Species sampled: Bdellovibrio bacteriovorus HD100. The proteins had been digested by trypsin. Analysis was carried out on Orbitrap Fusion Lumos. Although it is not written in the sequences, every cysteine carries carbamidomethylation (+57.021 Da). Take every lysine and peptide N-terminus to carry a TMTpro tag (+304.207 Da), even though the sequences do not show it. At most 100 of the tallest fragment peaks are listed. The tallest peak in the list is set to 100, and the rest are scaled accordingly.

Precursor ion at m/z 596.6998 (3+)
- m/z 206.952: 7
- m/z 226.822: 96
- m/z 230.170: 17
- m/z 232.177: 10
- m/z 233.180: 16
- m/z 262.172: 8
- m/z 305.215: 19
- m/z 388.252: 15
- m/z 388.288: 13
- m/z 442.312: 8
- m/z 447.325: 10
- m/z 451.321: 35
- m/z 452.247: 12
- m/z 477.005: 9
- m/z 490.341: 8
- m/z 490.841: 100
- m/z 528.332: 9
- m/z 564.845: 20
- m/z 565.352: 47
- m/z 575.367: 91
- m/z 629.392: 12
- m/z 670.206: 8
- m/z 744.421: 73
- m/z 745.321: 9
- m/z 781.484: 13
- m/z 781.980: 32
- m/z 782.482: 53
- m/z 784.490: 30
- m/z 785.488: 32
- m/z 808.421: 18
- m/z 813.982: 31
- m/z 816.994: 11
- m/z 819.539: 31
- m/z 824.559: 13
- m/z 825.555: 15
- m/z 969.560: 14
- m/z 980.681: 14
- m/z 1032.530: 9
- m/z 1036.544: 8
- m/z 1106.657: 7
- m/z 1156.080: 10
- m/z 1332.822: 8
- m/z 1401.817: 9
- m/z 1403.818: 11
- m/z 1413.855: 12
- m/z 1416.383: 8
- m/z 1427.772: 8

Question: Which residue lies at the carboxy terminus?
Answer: K (lysine).

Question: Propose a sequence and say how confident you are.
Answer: M[Oxidation]IQDPKK, probability 95%

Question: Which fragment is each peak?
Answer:
- y3(2+), 490.84
- parent-CH4SO(3+), 575.37
- b4-CH4SO, 744.42
- y1, 451.32
- tag ion, 305.22
- b4, 808.42
- y3, 980.68
- b3-CH4SO, 629.39
- b1, 452.25
- y2(2+), 442.31

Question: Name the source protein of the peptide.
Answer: Large ribosomal subunit assembly factor BipA (typA, Q6MRF0), residues 1 to 7.

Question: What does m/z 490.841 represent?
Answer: m/z 490.841: y3(2+), the last 3 residues (PKK), charge 2+.

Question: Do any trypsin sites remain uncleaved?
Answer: 1, located after K6.

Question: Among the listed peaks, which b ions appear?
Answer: b1 and b4.